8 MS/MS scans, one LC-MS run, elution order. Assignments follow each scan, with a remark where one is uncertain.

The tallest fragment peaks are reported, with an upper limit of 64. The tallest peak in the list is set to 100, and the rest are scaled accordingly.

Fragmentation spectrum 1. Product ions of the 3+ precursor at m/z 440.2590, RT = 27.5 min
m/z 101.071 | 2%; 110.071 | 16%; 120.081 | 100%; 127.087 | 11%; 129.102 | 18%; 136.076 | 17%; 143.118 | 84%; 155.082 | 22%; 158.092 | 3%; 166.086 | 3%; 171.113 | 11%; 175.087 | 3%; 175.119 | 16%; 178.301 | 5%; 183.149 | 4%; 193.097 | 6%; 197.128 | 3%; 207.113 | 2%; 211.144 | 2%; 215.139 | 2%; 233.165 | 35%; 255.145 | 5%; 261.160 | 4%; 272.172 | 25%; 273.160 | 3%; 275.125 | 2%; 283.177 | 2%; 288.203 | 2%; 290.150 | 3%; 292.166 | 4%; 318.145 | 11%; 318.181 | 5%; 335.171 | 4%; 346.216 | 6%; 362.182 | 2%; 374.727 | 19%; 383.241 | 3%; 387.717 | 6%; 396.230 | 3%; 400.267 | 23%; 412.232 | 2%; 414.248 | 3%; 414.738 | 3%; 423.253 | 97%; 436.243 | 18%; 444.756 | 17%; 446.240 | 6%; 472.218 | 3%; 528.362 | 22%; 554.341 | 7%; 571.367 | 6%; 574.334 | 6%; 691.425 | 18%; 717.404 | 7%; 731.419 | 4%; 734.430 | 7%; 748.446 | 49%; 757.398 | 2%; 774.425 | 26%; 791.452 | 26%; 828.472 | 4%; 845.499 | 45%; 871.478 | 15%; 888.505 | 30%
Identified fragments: 175.119 -> y1 +R, 272.172 -> y2 +P, 400.267 -> y3 +K, 571.367 -> y4 +K[Carbamyl], 734.430 -> y5 +Y, 791.452 -> y6 +G, 396.230 -> y6 2+, 888.505 -> y7 +P, 444.756 -> y7 2+, 171.113 -> b2 +GL, 318.181 -> b3 +F, 158.092 -> y1-NH3, 255.145 -> y2-NH3, 383.241 -> y3-NH3, 554.341 -> y4-NH3, 717.404 -> y5-NH3, 774.425 -> y6-NH3, 387.717 -> y6-NH3 2+, 871.478 -> y7-NH3, 436.243 -> y7-NH3 2+, 143.118 -> a2, 127.087 -> internal PG-CO, 155.082 -> internal PG, 183.149 -> internal LP-CO, 211.144 -> internal LP, 233.165 -> internal LF-CO, 261.160 -> internal LF, 318.145 -> internal PGY, 335.171 -> internal YK[Carbamyl], 120.081 -> immonium F, 136.076 -> immonium Y
Putative peptide: GLFLPGYK[Carbamyl]KPR
Confidence in the match: 0.65
Lower-ranked matches: none found

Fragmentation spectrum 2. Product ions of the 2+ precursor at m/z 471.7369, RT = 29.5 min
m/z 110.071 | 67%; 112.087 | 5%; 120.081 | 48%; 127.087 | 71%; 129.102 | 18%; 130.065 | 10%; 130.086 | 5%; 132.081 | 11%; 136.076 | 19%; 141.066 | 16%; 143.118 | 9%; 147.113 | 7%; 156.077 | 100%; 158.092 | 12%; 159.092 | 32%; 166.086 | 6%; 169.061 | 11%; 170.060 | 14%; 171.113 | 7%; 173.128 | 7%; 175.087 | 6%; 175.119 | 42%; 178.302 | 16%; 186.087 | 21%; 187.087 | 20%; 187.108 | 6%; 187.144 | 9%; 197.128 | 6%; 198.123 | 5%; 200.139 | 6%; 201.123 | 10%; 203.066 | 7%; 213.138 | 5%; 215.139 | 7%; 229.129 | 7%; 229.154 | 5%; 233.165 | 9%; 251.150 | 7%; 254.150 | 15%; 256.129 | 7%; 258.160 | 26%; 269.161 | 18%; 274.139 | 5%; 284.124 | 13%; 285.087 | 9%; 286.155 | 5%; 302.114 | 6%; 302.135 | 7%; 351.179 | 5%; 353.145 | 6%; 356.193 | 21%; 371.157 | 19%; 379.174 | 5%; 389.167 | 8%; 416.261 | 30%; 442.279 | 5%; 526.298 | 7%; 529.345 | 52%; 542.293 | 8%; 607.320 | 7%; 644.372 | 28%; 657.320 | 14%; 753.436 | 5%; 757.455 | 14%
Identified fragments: 156.077 -> y1 +H, 269.161 -> y2 +L, 356.193 -> y3 +S, 542.293 -> y5 +SV, 657.320 -> y6 +D, 286.155 -> b2 +VW, 251.150 -> y2-H2O, 258.160 -> a2, 256.129 -> internal SVS-H2O, 274.139 -> internal SVS, 284.124 -> internal DSV-H2O, 302.135 -> internal DSV, 389.167 -> internal DSVS, 110.071 -> immonium H, 159.092 -> immonium W
Putative peptide: VWDSVSLH
Confidence in the match: 0.98
Lower-ranked matches: none found
Chemical formula: C43H63N11O13
Calculated monoisotopic mass: 941.4607 Da
Precursor error: -1.5 ppm
Taxon: Scylla paramamosain

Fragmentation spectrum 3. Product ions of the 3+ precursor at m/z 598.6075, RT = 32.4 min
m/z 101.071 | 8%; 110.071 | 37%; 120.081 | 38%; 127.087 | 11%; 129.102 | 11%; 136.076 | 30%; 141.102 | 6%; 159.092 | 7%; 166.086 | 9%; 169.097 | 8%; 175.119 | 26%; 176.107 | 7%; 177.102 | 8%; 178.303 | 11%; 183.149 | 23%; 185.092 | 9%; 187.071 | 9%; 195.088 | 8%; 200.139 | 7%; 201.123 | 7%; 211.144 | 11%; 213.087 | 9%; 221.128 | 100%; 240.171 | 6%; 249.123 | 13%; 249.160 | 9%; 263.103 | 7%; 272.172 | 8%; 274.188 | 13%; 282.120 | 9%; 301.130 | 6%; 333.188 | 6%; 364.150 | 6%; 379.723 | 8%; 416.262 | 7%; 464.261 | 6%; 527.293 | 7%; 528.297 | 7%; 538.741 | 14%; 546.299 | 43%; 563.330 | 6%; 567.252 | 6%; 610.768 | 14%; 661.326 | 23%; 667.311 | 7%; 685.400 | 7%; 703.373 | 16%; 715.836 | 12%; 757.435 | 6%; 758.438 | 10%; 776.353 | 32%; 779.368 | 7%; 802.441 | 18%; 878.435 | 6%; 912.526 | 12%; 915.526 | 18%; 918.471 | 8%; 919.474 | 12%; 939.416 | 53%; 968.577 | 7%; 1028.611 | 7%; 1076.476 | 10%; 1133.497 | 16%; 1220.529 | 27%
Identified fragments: 175.119 -> y1 +R, 333.188 -> y3 +SA, 546.299 -> y6 +GGV, 776.353 -> y8 +DD, 939.416 -> y9 +Y, 1076.476 -> y10 +H, 538.741 -> y10 2+, 1220.529 -> y12 +SG, 610.768 -> y12 2+, 667.311 -> y13 2+ +L, 715.836 -> y14 2+ +P, 249.123 -> b2 +TF, 364.150 -> b3 +D, 661.326 -> b6 +PLS, 1133.497 -> b10, 567.252 -> b10 2+, 221.128 -> a2, 183.149 -> internal PL-CO, 185.092 -> internal DP-CO, 195.088 -> internal GH, 201.123 -> internal LS, 211.144 -> internal PL, 213.087 -> internal DP, 263.103 -> internal FD, 282.120 -> internal SGH, 301.130 -> internal HY, 110.071 -> immonium H, 120.081 -> immonium F, 136.076 -> immonium Y
Putative peptide: TFDPLSGHYDDGGVSAR
Confidence in the match: 0.99
Lower-ranked matches: none found
Chemical formula: C77H112N22O28
Calculated monoisotopic mass: 1792.8016 Da
Precursor error: -0.5 ppm

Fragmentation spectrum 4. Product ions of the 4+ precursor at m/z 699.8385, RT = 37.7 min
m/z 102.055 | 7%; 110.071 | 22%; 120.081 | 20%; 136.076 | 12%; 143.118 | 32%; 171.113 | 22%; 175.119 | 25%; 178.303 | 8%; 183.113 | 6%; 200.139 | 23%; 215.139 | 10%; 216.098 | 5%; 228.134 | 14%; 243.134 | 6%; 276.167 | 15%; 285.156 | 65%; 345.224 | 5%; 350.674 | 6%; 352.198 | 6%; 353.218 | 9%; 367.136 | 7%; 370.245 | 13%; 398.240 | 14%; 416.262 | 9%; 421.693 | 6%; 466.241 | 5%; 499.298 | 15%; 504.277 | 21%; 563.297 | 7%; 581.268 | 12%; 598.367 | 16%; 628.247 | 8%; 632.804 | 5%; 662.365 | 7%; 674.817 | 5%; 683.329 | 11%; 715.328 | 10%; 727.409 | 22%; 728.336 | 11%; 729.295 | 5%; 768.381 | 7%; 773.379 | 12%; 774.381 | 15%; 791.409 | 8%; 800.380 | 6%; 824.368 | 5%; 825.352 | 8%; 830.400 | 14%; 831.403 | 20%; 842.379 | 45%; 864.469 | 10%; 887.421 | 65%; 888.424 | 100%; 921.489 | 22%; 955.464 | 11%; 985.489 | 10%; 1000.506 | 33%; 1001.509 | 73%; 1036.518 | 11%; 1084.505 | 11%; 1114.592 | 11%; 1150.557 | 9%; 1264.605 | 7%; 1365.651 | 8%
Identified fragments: 175.119 -> y1 +R, 345.224 -> y3 +AV, 416.262 -> y4 +A, 563.297 -> y5 +M[Oxidation], 662.365 -> y6 +V, 791.409 -> y7 +E, 985.489 -> y9 +GH, 715.328 -> y13 2+, 800.380 -> y15 2+ +GI, 215.139 -> b2 +LT, 352.198 -> b3 +H, 466.241 -> b4 +N, 581.268 -> b5 +D, 728.336 -> b6 +F, 842.379 -> b7 +N, 421.693 -> b7 2+, 955.464 -> b8 +I, 1084.505 -> b9 +E, 499.298 -> y5-CH4SO, 598.367 -> y6-CH4SO, 727.409 -> y7-CH4SO, 774.381 -> y7-NH3, 864.469 -> y8-CH4SO, 921.489 -> y9-CH4SO, 1036.518 -> y10-CH4SO, 1150.557 -> y11-CH4SO, 1264.605 -> y12-CH4SO, 1365.651 -> y13-CH4SO, 683.329 -> y13-CH4SO 2+, 768.381 -> y15-CH4SO 2+, 824.368 -> b7-H2O, 825.352 -> b7-NH3, 367.136 -> internal HND, 102.055 -> immonium E, 110.071 -> immonium H, 120.081 -> immonium F
Putative peptide: LTHNDFNIEIGITNNN[Deamidated]GHEVM[Oxidation]AAVR
Confidence in the match: 0.70
Lower-ranked matches: LTHNDFNIEIGITN[Deamidated]NNGHEVM[Oxidation]AAVR (0.15); LTHNDFNIEIGITNN[Deamidated]NGHEVM[Oxidation]AAVR (0.10)
These differ only in where the modification sits.
Taxon: Scylla paramamosain

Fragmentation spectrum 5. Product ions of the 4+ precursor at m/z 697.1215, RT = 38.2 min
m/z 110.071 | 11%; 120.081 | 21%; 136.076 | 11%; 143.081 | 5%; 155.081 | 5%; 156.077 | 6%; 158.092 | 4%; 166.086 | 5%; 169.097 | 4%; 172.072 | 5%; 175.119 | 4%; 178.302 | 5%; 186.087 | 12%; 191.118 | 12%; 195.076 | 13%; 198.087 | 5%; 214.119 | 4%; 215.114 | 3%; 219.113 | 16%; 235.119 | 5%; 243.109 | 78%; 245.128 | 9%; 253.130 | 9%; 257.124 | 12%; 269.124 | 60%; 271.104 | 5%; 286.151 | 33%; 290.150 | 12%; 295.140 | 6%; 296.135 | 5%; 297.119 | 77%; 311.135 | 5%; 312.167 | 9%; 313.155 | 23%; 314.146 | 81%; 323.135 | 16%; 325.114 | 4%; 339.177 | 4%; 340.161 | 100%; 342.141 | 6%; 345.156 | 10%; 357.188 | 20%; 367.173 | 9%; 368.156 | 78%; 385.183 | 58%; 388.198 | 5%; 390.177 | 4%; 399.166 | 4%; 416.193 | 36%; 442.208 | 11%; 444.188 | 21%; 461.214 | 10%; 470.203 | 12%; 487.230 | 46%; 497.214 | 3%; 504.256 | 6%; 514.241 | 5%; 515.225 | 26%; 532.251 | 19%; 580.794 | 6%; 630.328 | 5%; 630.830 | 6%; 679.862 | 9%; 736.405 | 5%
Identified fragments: -
Putative peptide: none found

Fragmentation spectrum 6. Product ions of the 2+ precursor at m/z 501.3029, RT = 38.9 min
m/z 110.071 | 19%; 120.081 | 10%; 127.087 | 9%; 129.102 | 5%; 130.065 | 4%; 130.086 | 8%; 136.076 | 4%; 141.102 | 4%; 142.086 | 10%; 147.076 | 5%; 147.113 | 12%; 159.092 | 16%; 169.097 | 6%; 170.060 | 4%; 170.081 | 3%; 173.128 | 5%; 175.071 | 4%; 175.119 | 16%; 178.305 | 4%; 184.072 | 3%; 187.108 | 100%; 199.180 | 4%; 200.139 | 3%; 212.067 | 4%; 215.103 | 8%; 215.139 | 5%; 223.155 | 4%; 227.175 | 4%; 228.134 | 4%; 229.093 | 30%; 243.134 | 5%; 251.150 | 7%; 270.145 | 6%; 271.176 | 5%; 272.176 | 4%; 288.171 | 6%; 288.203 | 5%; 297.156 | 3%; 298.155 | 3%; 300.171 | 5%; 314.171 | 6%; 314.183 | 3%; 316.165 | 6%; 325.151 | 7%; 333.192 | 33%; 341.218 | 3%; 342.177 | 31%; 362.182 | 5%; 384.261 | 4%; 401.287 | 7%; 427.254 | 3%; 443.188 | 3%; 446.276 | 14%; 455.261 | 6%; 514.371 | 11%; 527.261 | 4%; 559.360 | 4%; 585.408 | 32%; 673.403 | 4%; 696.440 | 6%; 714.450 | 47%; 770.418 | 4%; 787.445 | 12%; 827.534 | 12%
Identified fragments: 175.119 -> y1 +R, 288.203 -> y2 +I, 401.287 -> y3 +L, 514.371 -> y4 +I, 585.408 -> y5 +A, 714.450 -> y6 +E, 827.534 -> y7 +I, 175.071 -> b2 +SS, 271.176 -> y2-NH3, 384.261 -> y3-NH3, 696.440 -> y6-H2O, 270.145 -> b3-H2O, 147.076 -> a2, 314.171 -> internal IEA, 427.254 -> internal IEAI
Putative peptide: SSIEAILIR
Confidence in the match: 0.99
Lower-ranked matches: none found
Chemical formula: C44H80N12O14
Calculated monoisotopic mass: 1000.5917 Da
Precursor error: -0.4 ppm
Taxon: Scylla paramamosain

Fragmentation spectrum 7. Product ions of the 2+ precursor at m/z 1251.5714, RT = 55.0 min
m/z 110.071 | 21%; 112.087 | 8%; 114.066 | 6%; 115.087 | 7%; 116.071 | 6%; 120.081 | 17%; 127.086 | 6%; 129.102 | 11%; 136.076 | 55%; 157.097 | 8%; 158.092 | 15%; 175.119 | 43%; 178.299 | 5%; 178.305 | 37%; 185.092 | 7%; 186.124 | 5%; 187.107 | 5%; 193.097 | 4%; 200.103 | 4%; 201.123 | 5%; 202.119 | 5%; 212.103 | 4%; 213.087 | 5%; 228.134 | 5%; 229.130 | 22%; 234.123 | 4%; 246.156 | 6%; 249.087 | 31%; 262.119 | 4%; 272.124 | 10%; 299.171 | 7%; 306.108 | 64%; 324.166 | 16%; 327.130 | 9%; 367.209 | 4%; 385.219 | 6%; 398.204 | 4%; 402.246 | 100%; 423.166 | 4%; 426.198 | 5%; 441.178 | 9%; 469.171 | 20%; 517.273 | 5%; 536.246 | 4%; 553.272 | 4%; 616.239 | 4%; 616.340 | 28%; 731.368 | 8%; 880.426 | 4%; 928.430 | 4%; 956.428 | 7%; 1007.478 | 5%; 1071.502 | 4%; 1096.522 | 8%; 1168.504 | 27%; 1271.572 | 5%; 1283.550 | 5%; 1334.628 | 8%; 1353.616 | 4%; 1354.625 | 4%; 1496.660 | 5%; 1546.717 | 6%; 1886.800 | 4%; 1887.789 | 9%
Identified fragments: 175.119 -> y1 +R, 246.156 -> y2 +A, 402.246 -> y4 +GV, 517.273 -> y5 +D, 616.340 -> y6 +V, 731.368 -> y7 +D, 1007.478 -> y9 +FE, 1334.628 -> y12 +NVN, 1546.717 -> y14 +PD, 249.087 -> b2 +[Formyl]-YG, 306.108 -> b3 +G, 469.171 -> b4 +Y, 616.239 -> b5 +F, 956.428 -> b8 +PSR, 1168.504 -> b10 +PD, 1886.800 -> b16, 158.092 -> y1-NH3, 229.130 -> y2-NH3, 385.219 -> y4-NH3, 441.178 -> a4, 928.430 -> a8, 129.102 -> internal GV-CO, 157.097 -> internal GV, 185.092 -> internal PS, 213.087 -> internal PD, 228.134 -> internal GVA, 234.123 -> internal NF-CO, 262.119 -> internal NF, 272.124 -> internal VDG, 327.130 -> internal PDN, 426.198 -> internal PDNV, 553.272 -> internal PSRPD, 112.087 -> immonium R-NH3, 120.081 -> immonium F, 136.076 -> immonium Y
Putative peptide: [Formyl]-YGGYFPSRPDNVNFEDVDGVAR
Confidence in the match: 0.90
Lower-ranked matches: none found
Chemical formula: C111H156N30O37
Calculated monoisotopic mass: 2501.1248 Da
Precursor error: +1.4 ppm

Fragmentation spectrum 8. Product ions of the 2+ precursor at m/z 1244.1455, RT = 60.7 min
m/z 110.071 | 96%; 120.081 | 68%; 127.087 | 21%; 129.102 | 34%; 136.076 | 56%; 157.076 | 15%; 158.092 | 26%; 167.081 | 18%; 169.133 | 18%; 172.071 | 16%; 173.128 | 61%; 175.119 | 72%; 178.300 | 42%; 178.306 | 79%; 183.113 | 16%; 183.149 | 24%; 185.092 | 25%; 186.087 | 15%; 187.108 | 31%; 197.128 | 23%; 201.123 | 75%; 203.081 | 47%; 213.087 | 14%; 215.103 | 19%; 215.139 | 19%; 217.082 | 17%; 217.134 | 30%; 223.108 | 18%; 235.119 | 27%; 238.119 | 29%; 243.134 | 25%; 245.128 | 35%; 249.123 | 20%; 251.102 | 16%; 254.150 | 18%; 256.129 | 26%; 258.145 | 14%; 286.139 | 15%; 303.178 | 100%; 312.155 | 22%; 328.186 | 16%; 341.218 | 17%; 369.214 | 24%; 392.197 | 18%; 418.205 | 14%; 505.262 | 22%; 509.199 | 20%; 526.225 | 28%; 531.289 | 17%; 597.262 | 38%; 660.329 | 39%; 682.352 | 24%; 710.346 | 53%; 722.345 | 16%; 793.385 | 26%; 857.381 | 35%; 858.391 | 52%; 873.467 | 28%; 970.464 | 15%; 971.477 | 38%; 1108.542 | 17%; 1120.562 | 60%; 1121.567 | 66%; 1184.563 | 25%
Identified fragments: 505.262 -> y5, 873.467 -> y9, 201.123 -> b2 +TV, 1121.567 -> b10, 129.102 -> y1-H2O, 258.145 -> y2-H2O, 183.113 -> b2-H2O, 369.214 -> b4-H2O, 173.128 -> a2, 238.119 -> internal PSA-H2O, 256.129 -> internal PSA, 286.139 -> internal TPS, 392.197 -> internal PFF, 120.081 -> immonium F, 136.076 -> immonium Y
Putative peptide: TVVSYDTLELPFFTPSAISAAEK via the M+1 peak
Confidence in the match: 0.60
Lower-ranked matches: DLVPPPPPNPPPGTHRHRDFSR via the M+1 peak (0.10)
Different peptides fit this precursor.

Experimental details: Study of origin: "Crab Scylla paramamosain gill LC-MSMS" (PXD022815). Organism of origin: Scylla paramamosain. Gill proteins extracted with 8 M urea and sonication, cleaned up, separated by SDS-PAGE in five fractions, in-gel trypsin digestion, fractions pooled; C18 nanoLC with 194 min gradient on Orbitrap Fusion Lumos, DDA HCD; MaxQuant LFQ. The proteins were cleaved with trypsin. Instrument = Orbitrap Fusion Lumos; fragmentation = HCD.